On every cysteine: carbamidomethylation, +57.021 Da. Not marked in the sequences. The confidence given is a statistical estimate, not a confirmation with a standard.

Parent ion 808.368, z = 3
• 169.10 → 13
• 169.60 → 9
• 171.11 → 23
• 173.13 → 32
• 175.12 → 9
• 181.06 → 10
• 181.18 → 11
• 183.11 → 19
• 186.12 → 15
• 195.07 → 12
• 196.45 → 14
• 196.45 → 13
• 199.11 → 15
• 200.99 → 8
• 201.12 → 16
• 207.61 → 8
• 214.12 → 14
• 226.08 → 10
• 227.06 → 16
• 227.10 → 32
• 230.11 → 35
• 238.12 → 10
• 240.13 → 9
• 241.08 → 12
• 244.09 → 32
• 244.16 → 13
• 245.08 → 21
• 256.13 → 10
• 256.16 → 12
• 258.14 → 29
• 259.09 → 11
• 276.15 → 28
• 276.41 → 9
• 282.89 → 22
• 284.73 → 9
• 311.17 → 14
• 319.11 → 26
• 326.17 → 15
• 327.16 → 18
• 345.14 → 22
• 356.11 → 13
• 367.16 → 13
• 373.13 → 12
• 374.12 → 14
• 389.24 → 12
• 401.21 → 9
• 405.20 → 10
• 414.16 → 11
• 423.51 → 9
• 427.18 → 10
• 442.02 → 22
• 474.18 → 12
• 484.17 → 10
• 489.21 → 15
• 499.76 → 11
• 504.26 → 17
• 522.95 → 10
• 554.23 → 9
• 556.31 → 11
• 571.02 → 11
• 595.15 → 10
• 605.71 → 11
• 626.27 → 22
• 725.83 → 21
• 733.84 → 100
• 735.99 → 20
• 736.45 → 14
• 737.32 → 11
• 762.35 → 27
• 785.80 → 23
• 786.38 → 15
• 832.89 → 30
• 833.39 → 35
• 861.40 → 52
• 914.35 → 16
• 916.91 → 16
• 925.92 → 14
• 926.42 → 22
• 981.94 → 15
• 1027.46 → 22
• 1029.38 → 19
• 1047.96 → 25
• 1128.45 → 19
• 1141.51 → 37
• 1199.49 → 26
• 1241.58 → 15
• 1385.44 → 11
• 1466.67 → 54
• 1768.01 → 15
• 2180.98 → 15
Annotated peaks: 276.15 is y2 +EK, 405.20 is y3 +E, 504.26 is y4 +V, 762.35 is y6 +EE, 833.39 is y7 +A, 1027.46 is y9 +GH, 1141.51 is y10 +N, 1466.67 is y13 +PEV, 733.84 is y13^2, 832.89 is y15^2 +PT, 861.40 is y16^2 +G, 925.92 is y17^2 +E, 1047.96 is y19^2 +DE, 201.12 is b2 +VT, 258.14 is y2-H2O, 916.91 is y17-H2O^2, 183.11 is b2-H2O, 311.17 is b3-H2O, 427.18 is b4-NH3, 173.13 is a2, 238.12 is GPT-H2O internal, 256.13 is GPT internal, 326.17 is PEV internal, 345.14 is TQD internal, 356.11 is DEE-H2O internal, 373.13 is QDE internal, 374.12 is DEE internal, 474.18 is TQDE internal
Likeliest peptide: VTQDEEGPTPEVNGHAEEVEEK
Conf.: 99%
Molecular formula: C100H155N27O43; Matched intensity: 43%; Cleavages seen: 13 of 21; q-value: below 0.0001; From protein: Erythrocyte membrane protein band 4.1 like 2 (EPB41L2, A0A671Y5X0); Organism: Sparus aurata; Observed mass: 2422.082 Da; Residues the ladder does not order: V1-T2, D4-E5, P8-T9, P10-V12, G14-H15, E21-K22

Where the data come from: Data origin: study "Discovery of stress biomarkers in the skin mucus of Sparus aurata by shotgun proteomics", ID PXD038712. The biological source of the sample is Sparus aurata. Experimental condition: material: skin mucus; treatment: hypoxia. The digesting enzyme was trypsin. The mass spectrometer used for acquisition was Q Exactive.